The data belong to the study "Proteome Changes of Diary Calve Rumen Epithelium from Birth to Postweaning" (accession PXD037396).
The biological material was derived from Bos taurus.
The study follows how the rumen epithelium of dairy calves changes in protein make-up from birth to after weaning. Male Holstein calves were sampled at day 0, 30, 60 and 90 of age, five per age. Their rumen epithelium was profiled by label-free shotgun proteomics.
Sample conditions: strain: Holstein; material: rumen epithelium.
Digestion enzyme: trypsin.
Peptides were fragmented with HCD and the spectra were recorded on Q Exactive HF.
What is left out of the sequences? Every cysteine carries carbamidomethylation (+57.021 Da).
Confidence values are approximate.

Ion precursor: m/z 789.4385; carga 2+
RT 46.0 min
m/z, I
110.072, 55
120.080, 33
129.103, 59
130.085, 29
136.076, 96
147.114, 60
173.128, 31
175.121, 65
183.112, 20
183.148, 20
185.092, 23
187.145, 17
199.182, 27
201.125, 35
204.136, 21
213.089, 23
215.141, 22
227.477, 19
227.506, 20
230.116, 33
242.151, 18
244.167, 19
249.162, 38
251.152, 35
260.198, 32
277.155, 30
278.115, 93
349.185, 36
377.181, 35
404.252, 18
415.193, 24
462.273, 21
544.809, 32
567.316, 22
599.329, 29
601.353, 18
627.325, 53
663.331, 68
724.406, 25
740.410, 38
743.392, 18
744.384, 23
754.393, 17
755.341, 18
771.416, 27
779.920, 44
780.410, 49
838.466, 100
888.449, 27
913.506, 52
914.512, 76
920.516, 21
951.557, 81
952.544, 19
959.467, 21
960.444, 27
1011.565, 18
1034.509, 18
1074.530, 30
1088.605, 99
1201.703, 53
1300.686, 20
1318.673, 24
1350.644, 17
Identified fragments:
y1: 147.114
y2: 260.198
y4: 404.252
y5: 567.316
y8: 838.466
y9: 951.557
y10: 1088.605
y10(2+): 544.809
y11: 1201.703
y11(2+): 601.353
b3: 278.115
b4: 377.181
b6: 627.325
b7: 740.410
b10: 1011.565
b13: 1318.673
y1-18: 129.103
y1-17: 130.085
b13-18: 1300.686
a4: 349.185
a6: 599.329
int(SL-28): 173.128
int(SL-18): 183.112
int(TL-28): 187.145
int(SL): 201.125
int(TL): 215.141
int(LY-28): 249.162
int(LH): 251.152
int(LY): 277.155
immonium H: 110.072
immonium Y: 136.076
Rank 1: GGYVLHIGTLYGSLK
Estimated confidence: high
Other contenders: nothing close
Mods: none
Formula: C74H116N18O20
Cleavages seen: 9 of 14
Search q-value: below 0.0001
Neutral mass: 1576.862 Da